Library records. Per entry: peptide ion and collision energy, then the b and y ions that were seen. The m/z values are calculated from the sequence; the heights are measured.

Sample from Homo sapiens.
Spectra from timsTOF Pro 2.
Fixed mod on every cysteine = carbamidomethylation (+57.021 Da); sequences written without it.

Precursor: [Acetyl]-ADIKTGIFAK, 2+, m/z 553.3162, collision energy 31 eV
218.150;19 y(2)
229.082;14 b(2)
342.166;10 b(3)
365.218;11 y(3)
470.261;19 b(4)
478.302;14 y(4)
535.324;12 y(5)
571.309;11 b(5)
628.330;36 b(6)
636.372;56 y(6)
741.414;39 b(7)
764.466;100 y(7)
877.551;9 y(8)
888.483;12 b(8)
959.520;7 b(9)
992.578;15 y(9)

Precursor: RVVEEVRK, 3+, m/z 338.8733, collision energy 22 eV
256.177;20 b(2)
266.166;28 y(4)++
303.214;23 y(2)
330.687;38 y(5)++
355.245;85 b(3)
380.222;3 y(6)++
402.282;100 y(3)
434.754;11 b(7)++
484.288;59 b(4)
531.325;80 y(4)
613.330;38 b(5)
660.367;96 y(5)
712.399;14 b(6)
759.436;33 y(6)
858.504;15 y(7)

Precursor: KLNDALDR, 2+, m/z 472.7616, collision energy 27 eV
290.146;34 y(2)
403.230;32 y(3)
471.256;36 b(4)
474.267;50 y(4)
589.294;38 y(5)
655.377;24 b(6)
703.337;100 y(6)
770.404;21 b(7)
816.421;74 y(7)

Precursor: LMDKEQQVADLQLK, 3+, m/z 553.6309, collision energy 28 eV
245.132;27 b(2)
260.197;36 y(2)
360.159;17 b(3)
373.181;38 b(6)++
388.255;36 y(3)
437.210;61 b(7)++
501.340;22 y(4)
579.777;20 b(10)++
616.366;46 y(5)
617.296;32 b(5)
650.367;38 y(11)++
687.404;71 y(6)
700.348;14 b(12)++
707.880;100 y(12)++
745.355;32 b(6)
756.890;21 b(13)++
773.401;49 y(13)++
786.472;39 y(7)
873.413;22 b(7)
914.531;25 y(8)
1042.589;24 y(9)
1171.632;10 y(10)

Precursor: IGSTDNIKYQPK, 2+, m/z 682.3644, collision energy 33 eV
244.166;90 y(2)
359.193;19 b(4)
372.224;40 y(3)
474.219;35 b(5)
535.287;63 y(4)
588.262;28 b(6)
663.382;100 y(5)
701.346;25 b(7)
776.466;45 y(6)
829.441;5 b(8)
890.509;51 y(7)
992.505;24 b(9)
1005.536;38 y(8)
1106.584;9 y(9)
1120.563;36 b(10)
1193.616;16 y(10)
1250.638;27 y(11)

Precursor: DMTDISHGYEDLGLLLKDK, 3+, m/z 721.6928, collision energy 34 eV
247.075;82 b(2)
348.122;67 b(3)
390.235;67 y(3)
463.149;83 b(4)
503.319;71 y(4)
507.813;46 y(9)++
576.233;45 b(5)
616.403;42 y(5)
632.743;84 b(11)++
663.265;23 b(6)
682.377;100 y(12)++
689.285;62 b(12)++
717.796;51 b(13)++
729.487;26 y(6)
750.906;85 y(13)++
786.508;56 y(7)
794.422;88 y(14)++
800.324;58 b(7)
830.880;29 b(15)++
850.965;57 y(15)++
857.346;28 b(8)
887.422;43 b(16)++
899.592;31 y(8)
908.478;65 y(16)++
951.469;54 b(17)++
959.002;87 y(17)++
1008.983;71 b(18)++
1014.619;26 y(9)
1264.479;35 b(11)
1306.725;24 y(11)
1363.747;23 y(12)
1434.584;37 b(13)

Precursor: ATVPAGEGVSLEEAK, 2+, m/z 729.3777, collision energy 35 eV
218.150;67 y(2)
272.160;45 b(3)
347.193;8 y(3)
369.213;31 b(4)
440.250;30 b(5)
476.235;24 y(4)
589.319;51 y(5)
626.314;74 b(7)
676.351;40 y(6)
775.420;57 y(7)
832.441;41 y(8)
961.484;16 y(9)
1018.505;59 y(10)
1089.542;49 y(11)
1186.595;100 y(12)
1240.606;80 b(13)
1285.663;7 y(13)
1311.643;34 b(14)

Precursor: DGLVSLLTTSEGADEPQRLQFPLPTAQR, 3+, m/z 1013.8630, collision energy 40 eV
286.140;69 b(3)
385.208;88 b(4)
472.240;69 b(5)
585.324;28 b(6)
663.886;54 y(11)++
698.408;39 b(7)
799.456;76 b(8)
929.520;43 y(8)
935.463;51 b(18)++
962.505;93 y(17)++
1057.579;11 y(9)
1121.067;12 y(20)++
1129.569;100 b(21)++
1171.590;39 y(21)++
1173.600;79 b(12)
1328.190;69 y(24)++
1359.664;29 b(14)

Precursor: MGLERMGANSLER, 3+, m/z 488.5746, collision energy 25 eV
423.702;50 b(8)++
504.278;18 y(4)
581.785;45 y(10)++
618.321;20 y(5)
638.327;52 y(11)++
645.302;30 b(12)++
666.838;100 y(12)++
746.379;20 y(7)
775.359;26 b(7)
846.396;8 b(8)

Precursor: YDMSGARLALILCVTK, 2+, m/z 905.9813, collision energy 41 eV
279.098;34 b(2)
410.138;52 b(3)
497.170;78 b(4)
554.192;57 b(5)
625.229;100 b(6)
894.414;53 b(8)
1186.734;54 y(10)
1257.771;19 y(11)
1314.793;60 y(12)
1401.825;24 y(13)

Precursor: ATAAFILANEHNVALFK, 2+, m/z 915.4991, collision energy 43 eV
244.129;62 b(3)
294.181;18 y(2)
315.166;18 b(4)
407.265;17 y(3)
462.235;37 b(5)
478.302;56 y(4)
575.319;85 b(6)
577.371;38 y(5)
688.403;84 b(7)
691.414;43 y(6)
759.440;18 b(8)
828.473;42 y(7)
957.515;8 y(8)
1002.525;36 b(10)
1071.558;100 y(9)
1139.584;9 b(11)
1142.595;68 y(10)
1253.627;19 b(12)
1255.679;89 y(11)
1352.696;29 b(13)
1368.763;40 y(12)
1423.733;8 b(14)
1515.832;9 y(13)